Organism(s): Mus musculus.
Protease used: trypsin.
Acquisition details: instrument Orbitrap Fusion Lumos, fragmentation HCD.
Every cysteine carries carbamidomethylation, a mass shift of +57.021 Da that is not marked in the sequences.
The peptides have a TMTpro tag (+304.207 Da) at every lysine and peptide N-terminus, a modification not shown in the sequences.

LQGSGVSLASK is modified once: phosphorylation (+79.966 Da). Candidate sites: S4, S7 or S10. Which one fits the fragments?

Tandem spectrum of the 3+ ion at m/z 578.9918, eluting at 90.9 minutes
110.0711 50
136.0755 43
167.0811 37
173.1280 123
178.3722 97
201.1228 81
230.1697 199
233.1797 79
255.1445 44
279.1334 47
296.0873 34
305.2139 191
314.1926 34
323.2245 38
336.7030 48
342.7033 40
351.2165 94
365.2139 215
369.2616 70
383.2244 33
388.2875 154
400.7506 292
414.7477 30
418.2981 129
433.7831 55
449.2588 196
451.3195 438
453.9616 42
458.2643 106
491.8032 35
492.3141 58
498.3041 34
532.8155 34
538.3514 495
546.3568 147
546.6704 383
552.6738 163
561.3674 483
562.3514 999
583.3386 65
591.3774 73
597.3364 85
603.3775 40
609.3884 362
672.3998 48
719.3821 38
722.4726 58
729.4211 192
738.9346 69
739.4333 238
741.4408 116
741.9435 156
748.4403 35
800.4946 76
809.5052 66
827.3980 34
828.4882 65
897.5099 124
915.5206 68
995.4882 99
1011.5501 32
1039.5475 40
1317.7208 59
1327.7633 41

Modified at S4: LQGS[Phospho]GVSLASK. Placement on S4 fits y5 at 809.5052 and b5 at 827.3980; placement on S7 does not. The fragment evidence, y2 at 538.3514, y3 at 609.3884 and y5 at 809.5052, agrees with S4 but not with S10.

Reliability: confident
Annotation: 305.2139 intact tag, 418.2981 b1, 451.3195 y1, 538.3514 y2, 546.3568 b2, 591.3774 y3-H2O, 603.3775 b3, 609.3884 y3, 672.3998 b4-H3PO4, 722.4726 y4, 729.4211 b5-H3PO4, 809.5052 y5, 827.3980 b5, 828.4882 b6-H3PO4, 915.5206 b7-H3PO4, 995.4882 b7-H2O